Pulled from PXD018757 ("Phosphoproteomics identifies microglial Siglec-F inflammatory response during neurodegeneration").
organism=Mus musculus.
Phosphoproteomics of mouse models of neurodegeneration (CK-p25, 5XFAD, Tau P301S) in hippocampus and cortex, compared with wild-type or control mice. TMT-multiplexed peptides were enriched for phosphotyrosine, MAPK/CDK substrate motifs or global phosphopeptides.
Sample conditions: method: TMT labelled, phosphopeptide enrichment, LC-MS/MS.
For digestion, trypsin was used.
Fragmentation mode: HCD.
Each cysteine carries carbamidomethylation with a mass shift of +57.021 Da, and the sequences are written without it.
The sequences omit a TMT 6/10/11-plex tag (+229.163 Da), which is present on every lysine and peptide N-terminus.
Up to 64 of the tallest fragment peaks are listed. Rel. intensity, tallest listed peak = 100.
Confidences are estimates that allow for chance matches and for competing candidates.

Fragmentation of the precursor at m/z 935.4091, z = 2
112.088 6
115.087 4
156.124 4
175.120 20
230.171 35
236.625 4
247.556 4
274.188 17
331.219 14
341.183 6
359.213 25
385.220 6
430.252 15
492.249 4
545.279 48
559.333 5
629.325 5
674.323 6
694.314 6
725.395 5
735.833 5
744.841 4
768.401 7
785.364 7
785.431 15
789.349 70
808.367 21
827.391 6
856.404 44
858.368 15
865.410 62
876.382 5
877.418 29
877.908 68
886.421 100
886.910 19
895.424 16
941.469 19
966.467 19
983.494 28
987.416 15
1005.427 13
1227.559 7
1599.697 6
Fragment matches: 175.120: y1, 274.188: y2, 559.333: y4, 785.431: y6, 359.213: b1, 430.252: b2, 545.279: b3, 674.323: b4, 789.349: b5, 385.220: y3-H2O, 768.401: y6-NH3, 983.494: y8-H3PO4, 492.249: y8-H3PO4²⁺, 1227.559: y10-H3PO4, 858.368: b6-H3PO4, 987.416: b7-H3PO4, 331.219: a1, 886.421: precursor-H3PO4²⁺, 112.088: immonium R-NH3, 230.171: whole tag
Best hit: EADEDS[Phospho]EPEREVR, 99%
Elemental formula: C69[13C]4H118N20[15N]O34P
Theoretical neutral mass: 1868.7992 Da
Bonds covered: 9 of 12
Protein: Ubiquitin carboxyl-terminal hydrolase 39 (Usp39, Q3TIX9)
Taxon: Mus musculus
Observed mass: 1868.804 Da
Order not fixed by the main ion series: S6-E7, P8-E9, R10-E11